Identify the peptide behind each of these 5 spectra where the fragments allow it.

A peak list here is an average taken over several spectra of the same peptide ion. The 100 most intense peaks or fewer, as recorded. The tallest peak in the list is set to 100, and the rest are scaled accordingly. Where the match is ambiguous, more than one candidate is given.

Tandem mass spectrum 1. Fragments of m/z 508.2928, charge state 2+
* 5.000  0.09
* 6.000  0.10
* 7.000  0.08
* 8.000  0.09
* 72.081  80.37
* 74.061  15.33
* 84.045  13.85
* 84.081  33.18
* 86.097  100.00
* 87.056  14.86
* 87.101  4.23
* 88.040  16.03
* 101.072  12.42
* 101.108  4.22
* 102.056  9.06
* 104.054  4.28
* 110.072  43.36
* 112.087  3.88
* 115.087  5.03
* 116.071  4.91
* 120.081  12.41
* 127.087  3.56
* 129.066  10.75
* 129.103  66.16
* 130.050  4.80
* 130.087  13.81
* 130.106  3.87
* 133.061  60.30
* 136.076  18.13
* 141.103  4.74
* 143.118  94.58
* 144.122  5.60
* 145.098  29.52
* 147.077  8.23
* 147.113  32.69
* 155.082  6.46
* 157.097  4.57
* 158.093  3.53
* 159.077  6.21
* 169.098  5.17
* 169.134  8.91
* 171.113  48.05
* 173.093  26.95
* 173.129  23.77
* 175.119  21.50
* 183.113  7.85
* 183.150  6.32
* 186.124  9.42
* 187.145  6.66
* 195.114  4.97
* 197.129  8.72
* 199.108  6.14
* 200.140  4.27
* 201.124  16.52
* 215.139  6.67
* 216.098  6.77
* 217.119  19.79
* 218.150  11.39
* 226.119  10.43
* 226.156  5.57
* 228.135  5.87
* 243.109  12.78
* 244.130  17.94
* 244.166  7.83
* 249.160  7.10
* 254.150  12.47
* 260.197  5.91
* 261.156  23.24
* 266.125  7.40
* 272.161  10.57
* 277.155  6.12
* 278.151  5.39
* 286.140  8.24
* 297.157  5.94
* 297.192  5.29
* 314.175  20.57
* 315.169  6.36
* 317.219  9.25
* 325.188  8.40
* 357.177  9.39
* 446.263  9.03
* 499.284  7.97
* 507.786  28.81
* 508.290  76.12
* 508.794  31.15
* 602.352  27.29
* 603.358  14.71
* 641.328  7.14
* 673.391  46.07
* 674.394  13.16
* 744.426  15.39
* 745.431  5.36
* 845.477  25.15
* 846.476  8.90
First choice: AVTAAGVEVAK (near certain, 99%)
Elemental formula: C44H78N12O15
Calculated mass: 1014.5710 Da
Explained intensity: 54%
Species: Escherichia coli
Assigned peaks:
  147.113 y1 +K
  218.150 y2 +A
  317.219 y3 +V
  446.263 y4 +E
  602.352 y6 +GV
  673.391 y7 +A
  744.426 y8 +A
  845.477 y9 +T
  171.113 b2 +AV
  272.161 b3 +T
  129.103 y1-H2O
  130.087 y1-NH3
  200.140 y2-H2O
  201.124 y2-NH3
  254.150 b3-H2O
  325.188 b4-H2O
  143.118 a2
  244.166 a3
  499.284 precursor-H2O²⁺
  508.290 precursor²⁺
  226.119 int TAA-H2O
  228.135 int AGV
  244.130 int TAA
  286.140 int GVE
  357.177 int AGVE
  72.081 V immonium
  74.061 T immonium
  84.045 E-H2O immonium
  84.081 K-NH3 immonium
  101.108 K immonium
  102.056 E immonium
  130.106 y1-H2O M+1
  144.122 a2 M+1
  508.794 precursor²⁺ M+1
  603.358 y6 M+1
  674.394 y7 M+1
  745.431 y8 M+1
  846.476 y9 M+1

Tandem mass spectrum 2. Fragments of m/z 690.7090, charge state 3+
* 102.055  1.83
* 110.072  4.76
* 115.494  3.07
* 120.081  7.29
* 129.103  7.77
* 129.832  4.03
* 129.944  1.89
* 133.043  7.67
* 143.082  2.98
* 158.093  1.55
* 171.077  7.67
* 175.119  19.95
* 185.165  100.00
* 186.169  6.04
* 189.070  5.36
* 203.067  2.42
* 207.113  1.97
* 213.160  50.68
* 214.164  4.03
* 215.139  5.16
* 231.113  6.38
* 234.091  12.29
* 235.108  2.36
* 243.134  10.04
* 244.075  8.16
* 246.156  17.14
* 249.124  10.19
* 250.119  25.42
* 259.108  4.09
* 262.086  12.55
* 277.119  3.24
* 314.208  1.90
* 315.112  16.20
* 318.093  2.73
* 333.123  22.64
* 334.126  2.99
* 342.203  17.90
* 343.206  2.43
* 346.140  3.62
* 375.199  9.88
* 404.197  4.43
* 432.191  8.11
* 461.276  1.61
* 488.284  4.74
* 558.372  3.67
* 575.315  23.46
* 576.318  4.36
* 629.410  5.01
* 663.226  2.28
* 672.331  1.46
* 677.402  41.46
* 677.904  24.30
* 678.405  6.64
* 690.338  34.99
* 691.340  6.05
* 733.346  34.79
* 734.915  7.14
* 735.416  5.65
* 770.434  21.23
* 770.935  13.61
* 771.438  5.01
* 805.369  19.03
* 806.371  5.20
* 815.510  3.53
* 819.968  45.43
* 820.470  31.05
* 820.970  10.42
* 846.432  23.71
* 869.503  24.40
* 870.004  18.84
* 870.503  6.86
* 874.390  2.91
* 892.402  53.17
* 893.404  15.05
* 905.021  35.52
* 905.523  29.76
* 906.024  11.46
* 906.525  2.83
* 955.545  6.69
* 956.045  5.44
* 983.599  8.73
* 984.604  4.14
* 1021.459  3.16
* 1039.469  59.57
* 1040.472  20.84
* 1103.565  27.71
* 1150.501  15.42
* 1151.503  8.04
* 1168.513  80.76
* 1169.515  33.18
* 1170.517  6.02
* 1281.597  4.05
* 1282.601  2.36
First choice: C(cam)TAVVADVRDPASVAAAIKR (near certain, 99%)
Elemental formula: C87H152N28O28S
Calculated mass: 2069.1052 Da
Explained intensity: 37%
Species: Escherichia coli
Assigned peaks:
  175.119 y1 +R
  558.372 y5
  629.410 y6 +A
  815.510 y8 +SV
  983.599 y10 +PA
  677.402 y13²⁺ +VRD
  734.915 y14²⁺ +D
  770.434 y15²⁺ +A
  819.968 y16²⁺ +V
  869.503 y17²⁺ +V
  905.021 y18²⁺ +A
  955.545 y19²⁺ +T
  262.086 b2 +C(cam)T
  333.123 b3 +A
  432.191 b4 +V
  158.093 y1-NH3
  244.075 b2-H2O
  315.112 b3-H2O
  133.043 a1
  234.091 a2
  404.197 a4
  334.126 b3 M+1
  677.904 y13²⁺ M+1
  678.405 y13²⁺ M+2
  735.416 y14²⁺ M+1
  770.935 y15²⁺ M+1
  771.438 y15²⁺ M+2
  820.470 y16²⁺ M+1
  820.970 y16²⁺ M+2
  870.004 y17²⁺ M+1
  870.503 y17²⁺ M+2
  905.523 y18²⁺ M+1
  906.024 y18²⁺ M+2
  906.525 y18²⁺ M+3
  956.045 y19²⁺ M+1
  984.604 y10 M+1

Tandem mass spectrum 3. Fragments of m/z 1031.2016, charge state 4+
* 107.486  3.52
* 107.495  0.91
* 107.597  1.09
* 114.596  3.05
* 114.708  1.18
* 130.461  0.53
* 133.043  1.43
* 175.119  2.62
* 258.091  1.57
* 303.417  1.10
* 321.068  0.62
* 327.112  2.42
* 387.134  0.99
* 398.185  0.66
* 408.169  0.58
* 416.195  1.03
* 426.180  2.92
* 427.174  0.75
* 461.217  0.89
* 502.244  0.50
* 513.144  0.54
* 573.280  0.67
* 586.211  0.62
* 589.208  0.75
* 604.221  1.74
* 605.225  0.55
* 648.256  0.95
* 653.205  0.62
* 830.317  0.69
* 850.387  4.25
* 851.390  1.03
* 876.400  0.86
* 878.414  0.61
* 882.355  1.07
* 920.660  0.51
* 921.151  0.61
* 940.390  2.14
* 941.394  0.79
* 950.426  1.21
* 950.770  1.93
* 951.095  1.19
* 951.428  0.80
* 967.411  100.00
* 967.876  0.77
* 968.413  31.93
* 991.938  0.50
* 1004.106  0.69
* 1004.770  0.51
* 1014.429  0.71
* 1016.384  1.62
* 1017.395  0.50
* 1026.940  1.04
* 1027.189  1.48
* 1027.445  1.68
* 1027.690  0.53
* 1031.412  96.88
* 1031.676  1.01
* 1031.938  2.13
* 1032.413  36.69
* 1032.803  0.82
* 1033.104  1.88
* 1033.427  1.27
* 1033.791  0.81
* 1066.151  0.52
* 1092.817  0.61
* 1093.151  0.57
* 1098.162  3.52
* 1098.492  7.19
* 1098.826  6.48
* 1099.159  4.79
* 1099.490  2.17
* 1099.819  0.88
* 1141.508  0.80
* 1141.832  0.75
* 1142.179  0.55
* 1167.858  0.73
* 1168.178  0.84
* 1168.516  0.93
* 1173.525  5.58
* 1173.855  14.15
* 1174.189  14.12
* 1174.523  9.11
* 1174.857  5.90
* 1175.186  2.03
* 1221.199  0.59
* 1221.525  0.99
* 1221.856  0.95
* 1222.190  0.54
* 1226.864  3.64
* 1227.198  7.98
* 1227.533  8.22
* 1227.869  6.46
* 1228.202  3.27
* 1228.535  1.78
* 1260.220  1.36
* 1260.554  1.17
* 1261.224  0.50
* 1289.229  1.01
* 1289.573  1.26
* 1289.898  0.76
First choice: C(cam)PSVC(cam)PEPVSC(cam)PSTSC(cam)RPLSC(cam)SPGSSASAIC(cam)RPTC(cam)PR (toss-up, 60%) or none of these (toss-up, 40%)
Assigned peaks:
  175.119 y1 +R
  950.426 y26³⁺
  1098.162 y30³⁺
  1173.525 y32³⁺ +PE
  1226.864 y33³⁺ +C(cam)
  258.091 b2 +C(cam)P
  604.221 b5 +SVC(cam)
  830.317 b7 +PE
  967.411 y18-NH3²⁺
  327.112 b3-H2O
  426.180 b4-H2O
  586.211 b5-H2O
  133.043 a1
  1026.940 precursor-NH3⁴⁺
  387.134 int C(cam)PE
  605.225 b5 M+1
  950.770 y26³⁺ M+1
  951.095 y26³⁺ M+2
  951.428 y26³⁺ M+3
  1027.189 precursor-NH3⁴⁺ M+1
  1027.445 precursor-NH3⁴⁺ M+2
  1027.690 precursor-NH3⁴⁺ M+3
  1098.492 y30³⁺ M+1
  1098.826 y30³⁺ M+2
  1099.159 y30³⁺ M+3
  1173.855 y32³⁺ M+1
  1174.189 y32³⁺ M+2
  1174.523 y32³⁺ M+3
  1227.198 y33³⁺ M+1
  1227.533 y33³⁺ M+2
  1227.869 y33³⁺ M+3

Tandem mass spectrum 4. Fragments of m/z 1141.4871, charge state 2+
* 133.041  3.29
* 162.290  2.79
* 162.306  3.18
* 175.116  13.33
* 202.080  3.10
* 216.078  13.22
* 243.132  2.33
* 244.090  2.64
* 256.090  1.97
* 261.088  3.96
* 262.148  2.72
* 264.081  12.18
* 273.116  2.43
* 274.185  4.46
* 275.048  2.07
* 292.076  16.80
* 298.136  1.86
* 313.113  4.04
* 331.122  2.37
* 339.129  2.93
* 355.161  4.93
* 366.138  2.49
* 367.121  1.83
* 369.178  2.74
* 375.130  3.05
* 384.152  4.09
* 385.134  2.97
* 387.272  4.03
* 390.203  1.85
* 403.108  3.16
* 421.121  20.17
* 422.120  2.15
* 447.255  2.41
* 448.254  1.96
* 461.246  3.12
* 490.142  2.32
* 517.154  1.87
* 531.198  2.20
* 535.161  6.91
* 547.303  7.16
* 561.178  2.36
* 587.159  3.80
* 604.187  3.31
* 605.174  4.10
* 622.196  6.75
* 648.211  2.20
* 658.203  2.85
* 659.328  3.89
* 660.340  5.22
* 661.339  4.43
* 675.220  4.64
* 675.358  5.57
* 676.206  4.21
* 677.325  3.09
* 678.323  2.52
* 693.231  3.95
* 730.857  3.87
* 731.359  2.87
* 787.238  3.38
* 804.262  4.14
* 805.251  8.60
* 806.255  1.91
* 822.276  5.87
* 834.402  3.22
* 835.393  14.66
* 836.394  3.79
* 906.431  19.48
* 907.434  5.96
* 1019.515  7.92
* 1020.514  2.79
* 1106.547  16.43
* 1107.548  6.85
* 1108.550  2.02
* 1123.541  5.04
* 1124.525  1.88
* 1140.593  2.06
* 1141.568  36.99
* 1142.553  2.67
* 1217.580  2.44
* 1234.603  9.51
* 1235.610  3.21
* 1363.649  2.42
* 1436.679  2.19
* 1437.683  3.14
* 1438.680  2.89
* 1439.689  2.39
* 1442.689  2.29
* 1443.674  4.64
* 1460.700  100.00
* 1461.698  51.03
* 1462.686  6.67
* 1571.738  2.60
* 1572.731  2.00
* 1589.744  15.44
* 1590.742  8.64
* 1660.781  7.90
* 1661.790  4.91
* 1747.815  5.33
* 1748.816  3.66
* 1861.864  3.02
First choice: C(cam)MENSAEPEQSLAC(cam)QC(cam)LVR (near certain, 99%)
Elemental formula: C89H148N28O34S4
Calculated mass: 2280.9596 Da
Explained intensity: 76%
Assigned peaks:
  175.116 y1 +R
  274.185 y2 +V
  387.272 y3 +L
  547.303 y4 +C(cam)
  675.358 y5 +Q
  835.393 y6 +C(cam)
  906.431 y7 +A
  1019.515 y8 +L
  1106.547 y9 +S
  1234.603 y10 +Q
  1363.649 y11 +E
  1460.700 y12 +P
  730.857 y12²⁺
  1589.744 y13 +E
  1660.781 y14 +A
  1747.815 y15 +S
  1861.864 y16 +N
  292.076 b2 +C(cam)M
  421.121 b3 +E
  535.161 b4 +N
  622.196 b5 +S
  693.231 b6 +A
  822.276 b7 +E
  1217.580 y10-NH3
  1442.689 y12-H2O
  1443.674 y12-NH3
  1571.738 y13-H2O
  403.108 b3-H2O
  517.154 b4-H2O
  604.187 b5-H2O
  605.174 b5-NH3
  675.220 b6-H2O
  676.206 b6-NH3
  804.262 b7-H2O
  805.251 b7-NH3
  133.041 a1
  264.081 a2
  202.080 int NS
  244.090 int EN
  261.088 int ME
  273.116 int NSA
  298.136 int AEP
  313.113 int ENS-H2O
  331.122 int ENS
  355.161 int PEQ
  375.130 int MEN
  422.120 b3 M+1
  731.359 y12²⁺ M+1
  806.255 b7-NH3 M+1
  836.394 y6 M+1
  907.434 y7 M+1
  1020.514 y8 M+1
  1107.548 y9 M+1
  1108.550 y9 M+2
  1235.610 y10 M+1
  1461.698 y12 M+1
  1462.686 y12 M+2
  1572.731 y13-H2O M+1
  1590.742 y13 M+1
  1661.790 y14 M+1
  1748.816 y15 M+1

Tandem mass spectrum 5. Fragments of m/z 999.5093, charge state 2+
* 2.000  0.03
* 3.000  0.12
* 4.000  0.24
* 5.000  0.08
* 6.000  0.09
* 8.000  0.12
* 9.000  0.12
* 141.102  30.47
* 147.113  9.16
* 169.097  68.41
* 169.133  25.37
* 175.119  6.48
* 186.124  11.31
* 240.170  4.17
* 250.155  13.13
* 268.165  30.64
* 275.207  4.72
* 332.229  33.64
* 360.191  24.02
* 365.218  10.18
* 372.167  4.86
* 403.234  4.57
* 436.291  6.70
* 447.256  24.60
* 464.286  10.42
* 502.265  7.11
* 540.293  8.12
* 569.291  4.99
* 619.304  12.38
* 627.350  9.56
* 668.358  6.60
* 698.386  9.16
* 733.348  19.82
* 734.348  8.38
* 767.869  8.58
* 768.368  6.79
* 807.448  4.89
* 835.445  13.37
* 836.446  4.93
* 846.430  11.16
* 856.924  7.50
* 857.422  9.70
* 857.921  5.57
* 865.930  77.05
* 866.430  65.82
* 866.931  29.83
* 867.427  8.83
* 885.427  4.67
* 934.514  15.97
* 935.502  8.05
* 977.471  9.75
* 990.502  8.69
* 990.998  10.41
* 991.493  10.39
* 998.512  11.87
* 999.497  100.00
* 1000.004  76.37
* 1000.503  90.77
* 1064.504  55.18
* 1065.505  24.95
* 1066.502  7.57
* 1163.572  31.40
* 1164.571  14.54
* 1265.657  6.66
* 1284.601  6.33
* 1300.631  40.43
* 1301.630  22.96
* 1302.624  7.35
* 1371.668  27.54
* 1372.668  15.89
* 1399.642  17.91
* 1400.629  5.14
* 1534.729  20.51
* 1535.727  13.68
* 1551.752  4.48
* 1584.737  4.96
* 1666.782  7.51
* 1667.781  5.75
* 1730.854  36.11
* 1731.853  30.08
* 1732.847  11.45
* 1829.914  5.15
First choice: APVPVYAHVSMINGDDGKK (near certain, 99%)
Elemental formula: C88H140N24O27S
Calculated mass: 1997.0040 Da
Explained intensity: 92%
Species: Escherichia coli
Assigned peaks:
  147.113 y1 +K
  275.207 y2 +K
  332.229 y3 +G
  447.256 y4 +D
  619.304 y6 +GD
  733.348 y7 +N
  846.430 y8 +I
  977.471 y9 +M
  1064.504 y10 +S
  1163.572 y11 +V
  1300.631 y12 +H
  1371.668 y13 +A
  1534.729 y14 +Y
  767.869 y14²⁺
  1730.854 y16 +PV
  865.930 y16²⁺
  1829.914 y17 +V
  169.097 b2 +AP
  268.165 b3 +V
  365.218 b4 +P
  464.286 b5 +V
  627.350 b6 +Y
  698.386 b7 +A
  835.445 b8 +H
  934.514 b9 +V
  1551.752 b15
  1666.782 b16 +D
  856.924 y16-H2O²⁺
  857.422 y16-NH3²⁺
  250.155 b3-H2O
  141.102 a2
  240.170 a3
  436.291 a5
  807.448 a8
  990.502 precursor-H2O²⁺
  999.497 precursor²⁺
  186.124 int GK
  360.191 int PVY
  372.167 int YAH
  734.348 y7 M+1
  768.368 y14²⁺ M+1
  836.446 b8 M+1
  857.921 y16-NH3²⁺ M+1
  866.430 y16²⁺ M+1
  866.931 y16²⁺ M+2
  867.427 y16²⁺ M+3
  935.502 b9 M+1
  990.998 precursor-H2O²⁺ M+1
  991.493 precursor-H2O²⁺ M+2
  1000.004 precursor²⁺ M+1
  1000.503 precursor²⁺ M+2
  1065.505 y10 M+1
  1066.502 y10 M+2
  1164.571 y11 M+1
  1301.630 y12 M+1
  1302.624 y12 M+2
  1372.668 y13 M+1
  1535.727 y14 M+1
  1667.781 b16 M+1
  1731.853 y16 M+1
  1732.847 y16 M+2

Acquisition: Taxon: Escherichia coli. The fragments were produced by HCD.